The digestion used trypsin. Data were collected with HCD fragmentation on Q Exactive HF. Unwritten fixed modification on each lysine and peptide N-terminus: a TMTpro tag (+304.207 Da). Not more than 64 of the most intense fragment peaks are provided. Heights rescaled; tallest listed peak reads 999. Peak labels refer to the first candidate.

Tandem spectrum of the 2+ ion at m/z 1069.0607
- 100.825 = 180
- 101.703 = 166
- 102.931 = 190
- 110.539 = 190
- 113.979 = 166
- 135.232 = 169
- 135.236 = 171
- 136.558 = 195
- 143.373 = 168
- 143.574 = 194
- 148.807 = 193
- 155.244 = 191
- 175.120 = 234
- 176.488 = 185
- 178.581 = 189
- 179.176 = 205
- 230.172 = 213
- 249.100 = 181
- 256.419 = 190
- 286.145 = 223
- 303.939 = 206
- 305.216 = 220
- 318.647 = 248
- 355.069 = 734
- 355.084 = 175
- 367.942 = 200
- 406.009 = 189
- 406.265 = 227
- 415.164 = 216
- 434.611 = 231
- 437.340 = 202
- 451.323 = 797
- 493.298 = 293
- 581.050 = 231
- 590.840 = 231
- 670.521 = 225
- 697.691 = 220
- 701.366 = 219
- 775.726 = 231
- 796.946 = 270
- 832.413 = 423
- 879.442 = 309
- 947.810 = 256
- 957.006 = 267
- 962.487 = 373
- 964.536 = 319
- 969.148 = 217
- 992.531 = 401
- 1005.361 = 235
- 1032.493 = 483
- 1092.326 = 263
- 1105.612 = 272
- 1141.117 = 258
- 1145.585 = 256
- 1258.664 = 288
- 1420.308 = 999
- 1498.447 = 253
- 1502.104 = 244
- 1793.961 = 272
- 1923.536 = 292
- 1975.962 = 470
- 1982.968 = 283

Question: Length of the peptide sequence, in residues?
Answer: Its length is 16 residues.

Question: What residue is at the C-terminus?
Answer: R, that is, arginine.

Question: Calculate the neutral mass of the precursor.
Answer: In daltons, 2136.107, from (m/z − 1.00728) × 2.

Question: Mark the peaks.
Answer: y1 +R 175.120, y6 701.366, y7 +M 832.413, y9 +AE 1032.493, y10 +L 1145.585, y11 +L 1258.664, b1 +T 406.265, b2 +S 493.298, b5 +QEE 879.442, b6 +L 992.531, b7 +L 1105.612, a6 964.536, intact tag 305.216

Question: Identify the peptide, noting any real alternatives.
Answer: TSQEELLAEMVQGQNR
Match probability: 99%

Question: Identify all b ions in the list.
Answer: b1, b2, b5, b6 and b7.

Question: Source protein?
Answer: Zinc finger CCCH domain-containing protein 14 (Zc3h14, Q8BJ05), residues 389 to 404.

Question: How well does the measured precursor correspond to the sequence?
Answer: The theoretical m/z is 1069.0476, which gives an error of +12.3 ppm.

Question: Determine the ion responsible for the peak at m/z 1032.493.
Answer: m/z 1032.493 is assigned as y9, that is, the last 9 residues (AEMVQGQNR), charge 1+.